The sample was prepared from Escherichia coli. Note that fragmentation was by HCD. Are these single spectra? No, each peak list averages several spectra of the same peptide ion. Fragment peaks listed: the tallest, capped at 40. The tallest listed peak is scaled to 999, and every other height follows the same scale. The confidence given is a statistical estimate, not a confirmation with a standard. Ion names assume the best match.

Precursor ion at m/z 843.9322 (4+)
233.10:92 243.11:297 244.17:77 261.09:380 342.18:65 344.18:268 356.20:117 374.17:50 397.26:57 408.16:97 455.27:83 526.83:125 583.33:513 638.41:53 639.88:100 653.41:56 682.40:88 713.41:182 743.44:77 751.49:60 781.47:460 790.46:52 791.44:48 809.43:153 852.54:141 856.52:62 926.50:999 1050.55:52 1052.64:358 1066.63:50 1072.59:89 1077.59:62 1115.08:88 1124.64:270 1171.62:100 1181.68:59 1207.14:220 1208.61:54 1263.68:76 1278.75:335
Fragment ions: 397.26 = y3; 638.41 = y5; 751.49 = y6; 852.54 = y7; 1066.63 = y9; 1050.55 = y19++; 1115.08 = y20++; 1171.62 = y21++; 1207.14 = y22++; 1263.68 = y23++; 243.11 = b2; 356.20 = b3
Candidates, best first:
#1 NQLTFNQ[+0.9840]IALEEAGRYAAEDADVTLQLHLK (low, 60%)
#2 NQLTFN[+0.9840]QIALEEAGRYAAEDADVTLQLHLK (very low, 30%)
Protein match: DNA polymerase I (polA, P00582)